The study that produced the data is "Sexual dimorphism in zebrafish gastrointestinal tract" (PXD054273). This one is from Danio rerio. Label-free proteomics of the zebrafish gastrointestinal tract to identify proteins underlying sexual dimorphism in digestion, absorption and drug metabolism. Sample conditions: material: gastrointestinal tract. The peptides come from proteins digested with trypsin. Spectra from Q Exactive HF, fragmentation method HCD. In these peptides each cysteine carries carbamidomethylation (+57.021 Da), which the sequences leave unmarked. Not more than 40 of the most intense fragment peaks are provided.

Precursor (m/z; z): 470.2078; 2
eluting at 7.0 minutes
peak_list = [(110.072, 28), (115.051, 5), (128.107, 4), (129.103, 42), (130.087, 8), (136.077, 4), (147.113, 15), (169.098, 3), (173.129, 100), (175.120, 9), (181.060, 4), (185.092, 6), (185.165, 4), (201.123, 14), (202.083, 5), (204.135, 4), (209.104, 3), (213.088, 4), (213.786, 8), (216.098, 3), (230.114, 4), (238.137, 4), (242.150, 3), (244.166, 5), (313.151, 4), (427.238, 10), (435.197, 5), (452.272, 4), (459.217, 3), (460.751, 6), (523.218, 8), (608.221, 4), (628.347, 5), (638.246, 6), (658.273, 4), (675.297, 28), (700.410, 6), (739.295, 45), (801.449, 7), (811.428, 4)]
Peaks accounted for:
y1: 147.113
y4: 523.218
y5: 638.246
y6: 739.295
b2: 201.123
y1-H2O: 129.103
y1-NH3: 130.087
y6-CH4SO: 675.297
a2: 173.129
Suggested sequence: SITDNM(ox)DK
Confidence: near certain, 99%
Other contenders: none
Modifications: oxidation on M6; Calculated mass: 938.4015 Da; Precursor error: -0.5 ppm; Cleavages seen: 4 of 7; Protein match: Ig mu chain C region membrane-bound form isoform X1 (ighd, A0AC58J2Q5); Position in protein: 566-573; Organism: Danio rerio; Stretches of unproven order: S1-I2, N5-D7